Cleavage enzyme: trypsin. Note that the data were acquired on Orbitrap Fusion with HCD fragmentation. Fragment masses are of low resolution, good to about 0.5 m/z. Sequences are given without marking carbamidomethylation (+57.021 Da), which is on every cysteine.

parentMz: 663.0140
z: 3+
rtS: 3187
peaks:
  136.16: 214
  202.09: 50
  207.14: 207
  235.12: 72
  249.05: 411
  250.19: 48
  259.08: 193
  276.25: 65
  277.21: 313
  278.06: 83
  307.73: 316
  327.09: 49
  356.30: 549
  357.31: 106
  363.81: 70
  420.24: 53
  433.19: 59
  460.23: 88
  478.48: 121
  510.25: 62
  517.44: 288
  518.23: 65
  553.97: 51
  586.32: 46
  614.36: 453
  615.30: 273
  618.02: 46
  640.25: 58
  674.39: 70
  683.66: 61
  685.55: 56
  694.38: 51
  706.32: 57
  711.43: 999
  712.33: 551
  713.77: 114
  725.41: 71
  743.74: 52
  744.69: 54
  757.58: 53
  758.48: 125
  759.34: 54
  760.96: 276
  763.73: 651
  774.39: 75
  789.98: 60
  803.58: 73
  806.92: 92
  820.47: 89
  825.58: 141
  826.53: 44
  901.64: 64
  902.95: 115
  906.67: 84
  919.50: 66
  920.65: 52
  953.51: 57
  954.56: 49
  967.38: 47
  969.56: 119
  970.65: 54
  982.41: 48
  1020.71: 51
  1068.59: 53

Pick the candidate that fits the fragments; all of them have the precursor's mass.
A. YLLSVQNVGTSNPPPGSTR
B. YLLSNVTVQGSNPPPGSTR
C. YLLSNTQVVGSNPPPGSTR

C
A count of matched b and y ions gives 11 for A, 11 for B and 14 for C.

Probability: 99%
Fragment ions: imm. Y = 136.16; y2 = 276.25; b2 = 277.21; y6++ = 307.73; y7++ = 356.30; y4 = 420.24; y5 = 517.44; y6 = 614.36; b6-H2O = 674.39; y7-NH3 = 694.38; y7 = 711.43; y7 13C = 712.33; b7 = 820.47; y8 = 825.58; y8 13C = 826.53; b8 = 919.50; y10 = 969.56; y10 13C = 970.65; y11 = 1068.59